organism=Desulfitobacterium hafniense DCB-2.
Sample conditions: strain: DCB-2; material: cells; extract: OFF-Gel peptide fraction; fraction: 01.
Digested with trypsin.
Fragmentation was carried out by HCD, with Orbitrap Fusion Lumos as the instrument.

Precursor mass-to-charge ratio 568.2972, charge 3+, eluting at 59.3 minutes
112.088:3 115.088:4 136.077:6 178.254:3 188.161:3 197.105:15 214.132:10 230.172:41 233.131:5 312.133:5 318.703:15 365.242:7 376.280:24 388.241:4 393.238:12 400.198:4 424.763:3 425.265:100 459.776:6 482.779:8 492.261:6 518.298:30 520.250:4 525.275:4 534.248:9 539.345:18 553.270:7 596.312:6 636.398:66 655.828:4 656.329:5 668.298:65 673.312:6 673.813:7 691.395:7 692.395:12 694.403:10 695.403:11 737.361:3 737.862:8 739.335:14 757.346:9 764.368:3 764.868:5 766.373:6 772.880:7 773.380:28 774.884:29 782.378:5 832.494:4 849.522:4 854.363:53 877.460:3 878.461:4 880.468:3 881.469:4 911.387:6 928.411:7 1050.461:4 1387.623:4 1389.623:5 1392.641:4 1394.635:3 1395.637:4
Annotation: 376.280 y1 | 539.345 y2 | 636.398 y3 | 318.703 y3++ | 849.522 y5 | 425.265 y5++ | 482.779 y6++ | 518.298 y7++ | 655.828 y9++ | 393.238 b1 | 553.270 b2 | 668.298 b3 | 739.335 b4 | 854.363 b5 | 911.387 b6 | 534.248 b7++ | 388.241 y4-NH3++ | 832.494 y5-NH3 | 1050.461 b7-NH3 | 365.242 a1 | 525.275 a2 | 214.132 int(GR) | 400.198 int(AN(+0.98)GR) | 112.088 imm(R-NH3) | 136.077 imm(Y) | 230.172 intact tag | 656.329 y9++ 13C
Putative peptide: (+229.16)-YC(+57.02)DAN(+0.98)GRPYK(+229.16)
Assignment confidence: 99%
Modified residues: a TMT 6/10/11-plex tag on the N-terminus, carbamidomethylation on C2, deamidation on N5 and a TMT 6/10/11-plex tag on K10 | Theoretical neutral mass: 1701.8550 Da | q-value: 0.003 | From protein: Peptidoglycan-binding LysM (Dhaf_2242, B8FSR2) | Protein positions: 266-275